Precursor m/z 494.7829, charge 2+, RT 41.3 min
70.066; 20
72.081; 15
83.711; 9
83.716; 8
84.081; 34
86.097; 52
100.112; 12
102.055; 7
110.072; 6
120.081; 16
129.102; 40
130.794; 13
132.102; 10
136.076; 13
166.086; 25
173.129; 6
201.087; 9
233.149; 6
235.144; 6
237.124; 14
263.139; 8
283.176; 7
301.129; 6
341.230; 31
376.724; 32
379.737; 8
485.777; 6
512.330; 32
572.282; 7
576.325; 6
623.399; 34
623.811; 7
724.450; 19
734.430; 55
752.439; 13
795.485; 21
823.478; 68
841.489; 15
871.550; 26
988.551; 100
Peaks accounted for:
  166.086 y1 +F
  237.124 y2 +A
  341.230 b3 +RAL
  623.399 b6 +PGK
  752.439 b7 +E
  376.724 b7^2+
  823.478 b8 +A
  734.430 b7-18
  724.450 a7
  795.485 a8
  485.777 precursor-18^2+
  988.551 precursor
  201.087 int. EA
  283.176 int. PGK
  70.066 imm. P
  84.081 imm. K-17
  86.097 imm. L/I
  102.055 imm. E
  120.081 imm. F
Call: RALPGKEAF
Estimated probability: 99%
Other possibilities: nothing close
Mods: none | Elemental formula: C45H73N13O12 | Monoisotopic mass: 987.5502 Da | Precursor error: +1.1 ppm | Cleavages seen: 4 of 8 | Species: Homo sapiens | Order not fixed by the main ion series: R1-L3, P4-K6

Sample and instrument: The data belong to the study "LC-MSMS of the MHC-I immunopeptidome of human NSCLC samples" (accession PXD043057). The material is from Homo sapiens. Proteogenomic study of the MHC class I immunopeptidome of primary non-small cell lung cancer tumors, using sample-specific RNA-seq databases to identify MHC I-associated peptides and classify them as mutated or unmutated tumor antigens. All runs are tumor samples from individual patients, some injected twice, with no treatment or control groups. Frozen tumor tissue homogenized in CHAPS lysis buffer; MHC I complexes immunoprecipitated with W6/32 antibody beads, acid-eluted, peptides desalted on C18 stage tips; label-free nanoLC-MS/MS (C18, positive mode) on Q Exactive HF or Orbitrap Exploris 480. Sample details: material: lung tumor tissue; clinical group: non-small cell lung carcinoma; extract: MHC class I immunoprecipitation (W6/32), eluted peptides. The peptides went into the measurement without being digested by a protease.